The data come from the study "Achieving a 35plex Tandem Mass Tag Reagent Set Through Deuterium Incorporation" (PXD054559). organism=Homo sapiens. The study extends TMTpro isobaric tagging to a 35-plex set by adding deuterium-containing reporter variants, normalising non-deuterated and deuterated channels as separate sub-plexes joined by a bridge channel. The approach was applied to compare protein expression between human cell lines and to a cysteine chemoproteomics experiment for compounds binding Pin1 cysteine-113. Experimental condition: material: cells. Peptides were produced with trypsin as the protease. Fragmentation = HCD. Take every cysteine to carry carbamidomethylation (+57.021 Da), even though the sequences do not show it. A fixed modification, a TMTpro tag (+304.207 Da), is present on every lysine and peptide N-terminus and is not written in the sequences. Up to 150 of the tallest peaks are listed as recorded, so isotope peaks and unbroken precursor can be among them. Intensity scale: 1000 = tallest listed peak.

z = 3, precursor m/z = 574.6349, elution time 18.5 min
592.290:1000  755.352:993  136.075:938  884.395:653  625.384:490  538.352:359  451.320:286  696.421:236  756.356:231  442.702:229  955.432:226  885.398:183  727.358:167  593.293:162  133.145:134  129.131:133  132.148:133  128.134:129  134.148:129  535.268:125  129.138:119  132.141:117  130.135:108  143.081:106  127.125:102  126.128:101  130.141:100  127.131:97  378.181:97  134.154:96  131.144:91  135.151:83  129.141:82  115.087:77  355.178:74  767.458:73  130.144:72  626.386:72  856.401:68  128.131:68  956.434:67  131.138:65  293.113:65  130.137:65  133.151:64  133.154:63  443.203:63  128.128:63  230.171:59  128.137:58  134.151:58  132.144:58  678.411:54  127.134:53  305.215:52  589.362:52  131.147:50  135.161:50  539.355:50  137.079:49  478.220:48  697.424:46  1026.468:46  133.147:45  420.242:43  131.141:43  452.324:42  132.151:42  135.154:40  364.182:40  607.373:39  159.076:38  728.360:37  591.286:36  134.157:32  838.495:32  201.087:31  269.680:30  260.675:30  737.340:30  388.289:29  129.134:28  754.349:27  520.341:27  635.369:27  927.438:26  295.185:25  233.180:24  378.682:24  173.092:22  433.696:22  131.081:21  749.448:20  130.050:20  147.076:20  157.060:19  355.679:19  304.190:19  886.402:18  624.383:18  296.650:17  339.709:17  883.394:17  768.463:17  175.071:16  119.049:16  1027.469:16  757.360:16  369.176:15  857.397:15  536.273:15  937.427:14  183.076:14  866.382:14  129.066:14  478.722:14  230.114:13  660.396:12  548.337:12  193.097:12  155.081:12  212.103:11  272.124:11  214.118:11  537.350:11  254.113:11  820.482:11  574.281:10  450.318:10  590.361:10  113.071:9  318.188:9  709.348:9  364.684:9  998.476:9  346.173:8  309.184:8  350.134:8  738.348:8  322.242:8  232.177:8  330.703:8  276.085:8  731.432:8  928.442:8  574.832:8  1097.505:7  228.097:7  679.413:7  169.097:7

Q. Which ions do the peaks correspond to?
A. y1 +K at 451.320, y2 +S at 538.352, y2(2+) at 269.680, y3 +S at 625.384, y4 +A at 696.421, y5 +A at 767.458, y6 +A at 838.495, b1 +D at 420.242, b2 +D at 535.268, b3 +G at 592.290, b4 +Y at 755.352, b5 +E at 884.395, b6 +A at 955.432, b7 +A at 1026.468, b8 +A at 1097.505, y2-18 at 520.341, y2-18(2+) at 260.675, y3-18 at 607.373, y3-18(2+) at 304.190, y4-18 at 678.411, y4-18(2+) at 339.709, y5-18 at 749.448, y6-18 at 820.482, b4-18 at 737.340, b5-18 at 866.382, b6-18 at 937.427, a4 at 727.358, a5 at 856.401, a6 at 927.438, a7 at 998.476, int AA-28 at 115.087, int AS-28 at 131.081, int AA at 143.081, int SS-28 at 147.076, int SS-18 at 157.060, int AS at 159.076, int EA-28 at 173.092, int SS at 175.071, int EA-18 at 183.076, int EA at 201.087, int AAS-18 at 212.103, int AAA at 214.118, int AAS at 230.114, int EAA-18 at 254.113, int EAA at 272.124, int YE at 293.113, int GYE at 350.134, imm Y at 136.075, cleaved tag at 305.215, reporter ion at 126.128, reporter ion at 127.125, reporter ion at 127.131, reporter ion at 127.134, reporter ion at 128.128, reporter ion at 128.131, reporter ion at 128.134, reporter ion at 128.137, reporter ion at 129.131, reporter ion at 129.134, reporter ion at 129.138, reporter ion at 129.141, reporter ion at 130.135, reporter ion at 130.137, reporter ion at 130.141, reporter ion at 130.144, reporter ion at 131.138, reporter ion at 131.141, reporter ion at 131.144, reporter ion at 131.147, reporter ion at 132.141, reporter ion at 132.144, reporter ion at 132.148, reporter ion at 132.151, reporter ion at 133.145, reporter ion at 133.147, reporter ion at 133.151, reporter ion at 133.154, reporter ion at 134.148, reporter ion at 134.151, reporter ion at 134.154, reporter ion at 134.157, reporter ion at 135.151, reporter ion at 135.154, reporter ion at 135.161, imm Y+i at 137.079, y1+i at 452.324, b2+i at 536.273, y2+i at 539.355, b3+i at 593.293, y3+i at 626.386, y4-18+i at 679.413, y4+i at 697.424, a4+i at 728.360, b4-18+i at 738.348, b4+i at 756.356, b4+2i at 757.360, y5+i at 768.463, a5+i at 857.397, b5+i at 885.398, b5+2i at 886.402, a6+i at 928.442, b6+i at 956.434, b7+i at 1027.469

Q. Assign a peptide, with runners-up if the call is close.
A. {"DDGYEAAASSK": 0.99}